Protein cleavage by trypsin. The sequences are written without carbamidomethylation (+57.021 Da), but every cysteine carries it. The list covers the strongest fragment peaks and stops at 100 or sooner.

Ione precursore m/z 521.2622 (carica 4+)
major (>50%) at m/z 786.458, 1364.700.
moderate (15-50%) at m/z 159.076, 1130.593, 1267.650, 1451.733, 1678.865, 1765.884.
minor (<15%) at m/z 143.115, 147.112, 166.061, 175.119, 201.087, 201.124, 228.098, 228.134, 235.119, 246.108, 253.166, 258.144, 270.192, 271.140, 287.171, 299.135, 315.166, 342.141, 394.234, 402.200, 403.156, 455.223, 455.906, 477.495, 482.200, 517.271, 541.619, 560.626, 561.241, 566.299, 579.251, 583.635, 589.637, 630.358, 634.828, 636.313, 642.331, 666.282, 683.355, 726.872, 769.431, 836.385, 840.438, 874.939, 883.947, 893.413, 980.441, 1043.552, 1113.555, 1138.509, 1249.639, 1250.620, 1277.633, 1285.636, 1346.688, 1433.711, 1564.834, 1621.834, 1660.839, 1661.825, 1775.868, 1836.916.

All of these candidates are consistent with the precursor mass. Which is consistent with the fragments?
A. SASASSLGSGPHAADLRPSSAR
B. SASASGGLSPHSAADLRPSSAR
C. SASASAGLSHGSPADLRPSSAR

Answer: B
b and y ions matched: 9 for A, 14 for B and 8 for C.

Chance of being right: 0.99
Fragment ions:
175.119  y1
517.271  y5
786.458  y7
1043.552  y10
1130.593  y11
1267.650  y12
1364.700  y13
1451.733  y14
1564.834  y15
1621.834  y16
1678.865  y17
1765.884  y18
159.076  b2
246.108  b3
769.431  y7-NH3
1113.555  y11-NH3
1249.639  y12-H2O
1250.620  y12-NH3
1346.688  y13-H2O
1433.711  y14-H2O
1660.839  y17-H2O
1661.825  y17-NH3
874.939  y18-NH3++
228.098  b3-H2O
299.135  b4-H2O
201.124  internal-LS
228.134  internal-GGL
235.119  internal-PH
258.144  internal-GLS
270.192  internal-LR
315.166  internal-SGGL
579.251  internal-PHSAAD